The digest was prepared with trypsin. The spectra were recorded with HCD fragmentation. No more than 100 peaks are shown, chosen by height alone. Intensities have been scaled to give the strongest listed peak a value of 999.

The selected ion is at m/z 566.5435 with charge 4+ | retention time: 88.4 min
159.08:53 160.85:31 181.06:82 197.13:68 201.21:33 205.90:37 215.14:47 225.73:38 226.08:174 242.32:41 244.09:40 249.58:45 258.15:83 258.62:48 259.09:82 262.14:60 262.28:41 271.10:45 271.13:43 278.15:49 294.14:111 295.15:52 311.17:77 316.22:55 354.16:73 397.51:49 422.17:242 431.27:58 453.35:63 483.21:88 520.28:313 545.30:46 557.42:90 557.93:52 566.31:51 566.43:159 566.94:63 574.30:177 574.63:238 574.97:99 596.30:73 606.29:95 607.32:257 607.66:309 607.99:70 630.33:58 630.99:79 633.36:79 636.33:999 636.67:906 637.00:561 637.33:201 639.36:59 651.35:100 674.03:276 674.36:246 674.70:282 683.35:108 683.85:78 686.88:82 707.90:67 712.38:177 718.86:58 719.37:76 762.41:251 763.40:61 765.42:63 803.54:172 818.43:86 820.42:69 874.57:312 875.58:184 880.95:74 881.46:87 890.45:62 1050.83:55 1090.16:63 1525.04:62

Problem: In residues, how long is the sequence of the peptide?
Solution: Number of residues: 19.

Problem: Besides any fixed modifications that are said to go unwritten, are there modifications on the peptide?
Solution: Yes, namely carbamidomethylation on C17.

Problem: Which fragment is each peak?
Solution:
* 262.14 = y2 +DK
* 422.17 = y3 +C(cam)
* 606.29 = y5 +AI
* 545.30 = y9(2+)
* 683.35 = y11(2+) +FE
* 718.86 = y12(2+) +A
* 574.30 = y14(3+) +RQ
* 607.32 = y15(3+) +V
* 636.33 = y16(3+) +S
* 674.03 = y17(3+) +I
* 244.09 = b2 +EN
* 226.08 = b2-18
* 881.46 = b8-17
* 763.40 = b13-17(2+)
* 820.42 = b14-18(2+)
* 574.63 = y14(3+) isotope
* 574.97 = y14(3+) 2nd isotope
* 607.66 = y15(3+) isotope
* 607.99 = y15(3+) 2nd isotope
* 636.67 = y16(3+) isotope
* 637.00 = y16(3+) 2nd isotope
* 637.33 = y16(3+) 3rd isotope
* 683.85 = y11(2+) isotope

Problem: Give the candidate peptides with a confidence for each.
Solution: ENISVRQAFERLVDAIC(cam)DK [0.99]

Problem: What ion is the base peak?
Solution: Ion: y16(3+). m/z: 636.33. Corresponds to the last 16 residues (SVRQAFERLVDAICDK), charge 3+.

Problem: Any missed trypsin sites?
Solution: 2 in total, after R6 and R11.